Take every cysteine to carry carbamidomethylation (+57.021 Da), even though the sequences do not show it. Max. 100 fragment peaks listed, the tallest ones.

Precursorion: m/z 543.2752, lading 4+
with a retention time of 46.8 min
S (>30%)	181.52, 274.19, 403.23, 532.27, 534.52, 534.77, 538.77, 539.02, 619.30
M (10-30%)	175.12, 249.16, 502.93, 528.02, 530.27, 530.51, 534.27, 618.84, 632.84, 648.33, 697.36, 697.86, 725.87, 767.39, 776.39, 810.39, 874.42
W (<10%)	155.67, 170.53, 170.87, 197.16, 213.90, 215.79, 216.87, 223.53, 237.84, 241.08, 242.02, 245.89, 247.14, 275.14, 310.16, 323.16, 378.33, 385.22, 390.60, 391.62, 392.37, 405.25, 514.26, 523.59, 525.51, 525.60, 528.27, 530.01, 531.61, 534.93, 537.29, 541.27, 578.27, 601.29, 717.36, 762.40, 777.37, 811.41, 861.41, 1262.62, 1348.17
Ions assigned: 175.12 is y1; 274.19 is y2; 403.23 is y3; 532.27 is y4; 619.30 is y5; 310.16 is y5++; 777.37 is y7; 405.25 is b3; 648.33 is b5; 632.84 is b10++; 697.36 is b11++; 725.87 is b12++; 776.39 is b13++; 385.22 is y3-H2O; 514.26 is y4-H2O; 601.29 is y5-H2O; 810.39 is y14-H2O++; 874.42 is y15-H2O++; 275.14 is b2-NH3; 717.36 is b12-NH3++; 767.39 is b13-H2O++; 538.77 is precursor-H2O++++; 539.02 is precursor-NH3++++; 697.86 is b11++ iso1
Top candidate: KYIQDAIREFEGTSEEVR
Confidence in the match: confident, 99%
Lower-ranked matches: n/a
PTMs: none
Chemical formula: C94H148N26O33
Theoretical neutral mass: 2169.0702 Da
Share of listed intensity explained: 58%
Order not shown by the fragments: K1-I3, Q4-D5, A6-F10

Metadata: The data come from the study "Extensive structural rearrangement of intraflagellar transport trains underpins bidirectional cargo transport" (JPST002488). Derived from Chlamydomonas reinhardtii. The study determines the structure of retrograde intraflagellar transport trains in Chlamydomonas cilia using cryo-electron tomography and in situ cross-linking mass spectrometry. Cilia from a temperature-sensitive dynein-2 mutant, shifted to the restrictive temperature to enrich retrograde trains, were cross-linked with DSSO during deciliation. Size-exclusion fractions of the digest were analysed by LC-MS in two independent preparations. The sample: strain: CC-4422 (dhc1b-3, mt+); genotype: dhc1b-3 temperature-sensitive dynein-2 heavy chain mutant; material: cilia; treatment: 34 °C for 10 hours, in situ DSSO cross-linking; medium: Tris-acetate-phosphate (TAP); extract: DSSO cross-linked peptides, size exclusion chromatography fraction; fraction: SEC C4. Proteins were cut into peptides with trypsin. Acquired on Orbitrap Eclipse.